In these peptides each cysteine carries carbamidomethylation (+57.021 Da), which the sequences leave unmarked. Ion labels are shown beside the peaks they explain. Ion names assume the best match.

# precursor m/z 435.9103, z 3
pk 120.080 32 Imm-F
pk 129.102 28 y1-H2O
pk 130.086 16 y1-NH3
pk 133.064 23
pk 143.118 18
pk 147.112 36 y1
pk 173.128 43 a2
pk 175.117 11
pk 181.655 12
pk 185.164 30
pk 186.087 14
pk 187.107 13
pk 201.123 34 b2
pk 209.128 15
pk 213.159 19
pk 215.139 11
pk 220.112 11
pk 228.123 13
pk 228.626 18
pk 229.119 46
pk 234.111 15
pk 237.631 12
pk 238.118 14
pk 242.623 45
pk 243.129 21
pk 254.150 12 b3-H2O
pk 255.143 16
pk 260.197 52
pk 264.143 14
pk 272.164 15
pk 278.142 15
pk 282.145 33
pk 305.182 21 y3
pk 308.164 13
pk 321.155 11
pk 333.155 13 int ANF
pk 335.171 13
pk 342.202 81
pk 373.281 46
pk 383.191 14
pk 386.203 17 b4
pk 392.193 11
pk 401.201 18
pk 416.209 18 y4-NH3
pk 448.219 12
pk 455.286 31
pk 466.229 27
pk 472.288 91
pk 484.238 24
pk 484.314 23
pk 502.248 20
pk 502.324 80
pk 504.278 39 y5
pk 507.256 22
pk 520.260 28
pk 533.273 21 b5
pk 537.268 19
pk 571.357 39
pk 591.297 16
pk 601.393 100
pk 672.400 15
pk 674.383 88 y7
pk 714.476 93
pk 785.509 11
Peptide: TVANFVGLAQGTK [very high]
Modified residues: none; Monoisotopic mass: 1304.7089 Da; Error: +0.2 ppm; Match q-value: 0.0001

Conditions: Sample origin: Mycobacterium tuberculosis H37Rv. Protease used: trypsin. Instrument: Orbitrap Eclipse.